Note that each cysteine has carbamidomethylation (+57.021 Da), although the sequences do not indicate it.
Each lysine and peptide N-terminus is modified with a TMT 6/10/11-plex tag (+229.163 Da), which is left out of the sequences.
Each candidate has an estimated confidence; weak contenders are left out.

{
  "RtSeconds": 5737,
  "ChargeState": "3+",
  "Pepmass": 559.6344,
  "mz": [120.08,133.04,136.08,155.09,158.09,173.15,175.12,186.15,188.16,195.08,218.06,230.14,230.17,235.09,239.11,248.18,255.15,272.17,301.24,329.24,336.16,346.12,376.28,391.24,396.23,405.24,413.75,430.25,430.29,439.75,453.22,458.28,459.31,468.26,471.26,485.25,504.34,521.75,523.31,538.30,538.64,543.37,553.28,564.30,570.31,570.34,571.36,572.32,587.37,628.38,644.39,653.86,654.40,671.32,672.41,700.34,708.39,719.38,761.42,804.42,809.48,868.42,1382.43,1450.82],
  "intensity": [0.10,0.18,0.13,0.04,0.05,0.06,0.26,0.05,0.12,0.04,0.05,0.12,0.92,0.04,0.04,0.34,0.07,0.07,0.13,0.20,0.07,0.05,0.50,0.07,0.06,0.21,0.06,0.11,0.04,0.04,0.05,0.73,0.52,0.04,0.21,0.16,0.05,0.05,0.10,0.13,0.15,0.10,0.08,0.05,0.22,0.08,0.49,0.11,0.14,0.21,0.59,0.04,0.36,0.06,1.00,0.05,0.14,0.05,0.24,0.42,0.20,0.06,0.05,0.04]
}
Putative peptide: VEITHCGQM[Oxidation]K [99%]
Modified residues: oxidation on M9
Calculated monoisotopic mass: 1675.8791 Da
Precursor mass error: +1.3 ppm
Share of listed intensity explained: 69%
Backbone bonds with an ion: 8 of 9
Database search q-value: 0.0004
Protein's organism: Homo sapiens
Order taken from the database: G7-Q8
Fragment annotation:
- immonium C(cam), 133.04
- internal-CG, 218.06
- whole tag, 230.17
- internal-TH, 239.11
- a1, 301.24
- b1, 329.24
- internal-CGQ, 346.12
- y1, 376.28
- b5-H2O²⁺, 396.23
- b5²⁺, 405.24
- a2, 430.29
- b2, 458.28
- y2-CH4SO, 459.31
- b6²⁺, 485.25
- y2, 523.31
- precursor-CH4SO³⁺, 538.30
- precursor-CH4SO³⁺ isotope, 538.64
- a3, 543.37
- b3, 571.36
- y3-CH4SO, 587.37
- y4-CH4SO, 644.39
- b4-H2O, 654.40
- b4, 672.41
- y4, 708.39
- y5-CH4SO, 804.42
- b5, 809.48
- y5, 868.42

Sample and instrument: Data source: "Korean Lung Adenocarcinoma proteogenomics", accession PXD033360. The sample material stems from Homo sapiens. enzyme=trypsin. Instrument used: Q Exactive. Fragmentation used: HCD.